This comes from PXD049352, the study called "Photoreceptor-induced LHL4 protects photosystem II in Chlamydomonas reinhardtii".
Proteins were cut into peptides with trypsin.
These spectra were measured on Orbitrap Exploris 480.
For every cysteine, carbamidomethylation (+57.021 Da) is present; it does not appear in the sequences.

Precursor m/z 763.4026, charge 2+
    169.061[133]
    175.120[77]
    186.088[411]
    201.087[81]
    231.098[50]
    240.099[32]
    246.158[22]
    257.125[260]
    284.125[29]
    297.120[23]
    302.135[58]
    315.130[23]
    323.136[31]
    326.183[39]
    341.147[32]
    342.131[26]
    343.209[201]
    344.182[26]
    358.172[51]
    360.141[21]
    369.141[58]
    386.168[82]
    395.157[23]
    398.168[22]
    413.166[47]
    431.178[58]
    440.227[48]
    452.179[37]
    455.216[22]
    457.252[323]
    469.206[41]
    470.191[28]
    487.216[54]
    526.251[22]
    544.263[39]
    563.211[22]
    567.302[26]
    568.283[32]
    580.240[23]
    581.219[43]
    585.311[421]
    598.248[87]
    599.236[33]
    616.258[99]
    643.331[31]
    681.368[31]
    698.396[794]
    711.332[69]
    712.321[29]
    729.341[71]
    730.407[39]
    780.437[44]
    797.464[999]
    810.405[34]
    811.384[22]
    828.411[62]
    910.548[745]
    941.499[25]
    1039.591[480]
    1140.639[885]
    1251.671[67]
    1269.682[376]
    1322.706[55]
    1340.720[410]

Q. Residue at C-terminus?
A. Arginine, written R.

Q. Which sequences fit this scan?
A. GQAETEIVLQNPAR
P(correct): 99%

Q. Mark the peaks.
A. 169.061 is b2-NH3, 175.120 is y1, 186.088 is b2, 201.087 is internal AE, 231.098 is internal ET, 240.099 is b3-NH3, 246.158 is y2, 257.125 is b3, 284.125 is internal AET-H2O, 302.135 is internal AET, 326.183 is y3-NH3, 342.131 is internal ETE-H2O, 343.209 is y3, 344.182 is internal TEI, 358.172 is a4, 360.141 is internal ETE, 369.141 is b4-NH3, 386.168 is b4, 431.178 is internal AETE, 440.227 is y4-NH3, 457.252 is y4, 469.206 is b5-H2O, 470.191 is b5-NH3, 487.216 is b5, 568.283 is y5-NH3, 585.311 is y5, 598.248 is b6-H2O, 599.236 is b6-NH3, 616.258 is b6, 681.368 is y6-NH3, 698.396 is y6, 711.332 is b7-H2O, 712.321 is b7-NH3, 729.341 is b7, 780.437 is y7-NH3, 797.464 is y7, 810.405 is b8-H2O, 811.384 is b8-NH3, 828.411 is b8, 910.548 is y8, 941.499 is b9, 1039.591 is y9, 1140.639 is y10, 1251.671 is y11-H2O, 1269.682 is y11, 1322.706 is y12-H2O, 1340.720 is y12

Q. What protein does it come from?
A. Cytochrome f (petA, P23577), residues 269 to 282.

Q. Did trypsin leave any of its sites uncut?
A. Zero missed sites.